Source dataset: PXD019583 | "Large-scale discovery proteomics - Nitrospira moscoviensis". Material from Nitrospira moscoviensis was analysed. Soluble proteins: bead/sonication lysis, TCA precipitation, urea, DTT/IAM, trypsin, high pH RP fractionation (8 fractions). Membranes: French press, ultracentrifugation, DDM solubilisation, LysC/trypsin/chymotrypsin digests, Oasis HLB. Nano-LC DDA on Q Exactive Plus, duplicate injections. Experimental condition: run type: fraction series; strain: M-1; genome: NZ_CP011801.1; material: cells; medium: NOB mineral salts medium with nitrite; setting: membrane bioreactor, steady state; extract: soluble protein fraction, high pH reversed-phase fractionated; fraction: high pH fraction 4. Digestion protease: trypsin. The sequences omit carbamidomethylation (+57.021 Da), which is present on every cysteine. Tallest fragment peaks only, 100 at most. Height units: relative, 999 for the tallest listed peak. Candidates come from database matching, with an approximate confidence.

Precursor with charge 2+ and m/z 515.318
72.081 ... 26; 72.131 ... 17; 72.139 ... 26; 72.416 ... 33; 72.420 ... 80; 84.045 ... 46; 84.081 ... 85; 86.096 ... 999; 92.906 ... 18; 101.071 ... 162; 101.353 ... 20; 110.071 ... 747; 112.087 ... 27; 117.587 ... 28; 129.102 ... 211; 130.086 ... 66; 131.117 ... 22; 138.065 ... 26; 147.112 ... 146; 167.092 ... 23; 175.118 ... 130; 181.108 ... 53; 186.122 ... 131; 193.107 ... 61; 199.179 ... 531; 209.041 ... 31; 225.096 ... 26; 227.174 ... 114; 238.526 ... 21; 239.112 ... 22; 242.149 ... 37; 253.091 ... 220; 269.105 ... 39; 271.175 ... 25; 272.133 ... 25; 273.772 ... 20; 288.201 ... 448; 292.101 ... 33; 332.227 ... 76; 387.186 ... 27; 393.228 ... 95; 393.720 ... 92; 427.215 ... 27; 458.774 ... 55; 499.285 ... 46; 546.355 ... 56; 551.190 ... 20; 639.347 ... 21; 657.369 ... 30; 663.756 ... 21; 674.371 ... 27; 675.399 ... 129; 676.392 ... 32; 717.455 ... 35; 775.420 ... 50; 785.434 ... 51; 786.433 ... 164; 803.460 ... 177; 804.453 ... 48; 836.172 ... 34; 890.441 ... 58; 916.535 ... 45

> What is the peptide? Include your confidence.
1. LLQETLGKK (confident)

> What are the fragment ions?
86.096 = imm L/I | 199.179 = a2 | 129.102 = y1-H2O | 803.460 = y7 | 786.433 = y7-NH3 | 101.071 = imm Q | 147.112 = y1 | 186.122 = internal GK | 675.399 = y6 | 227.174 = b2 | 393.228 = y7-H2O(2+) | 393.720 = y7-NH3(2+) | 84.081 = imm K-NH3 | 332.227 = y3 | 130.086 = y1-NH3 | 546.355 = y5 | 458.774 = y8(2+) | 84.045 = imm E-H2O | 916.535 = y8 | 242.149 = internal LQ

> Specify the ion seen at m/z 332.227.
The ion y3 gives the peak at m/z 332.227; it corresponds to the last 3 residues (GKK), charge 1+.

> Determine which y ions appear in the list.
y1, y3, y5, y6, y7 and y8.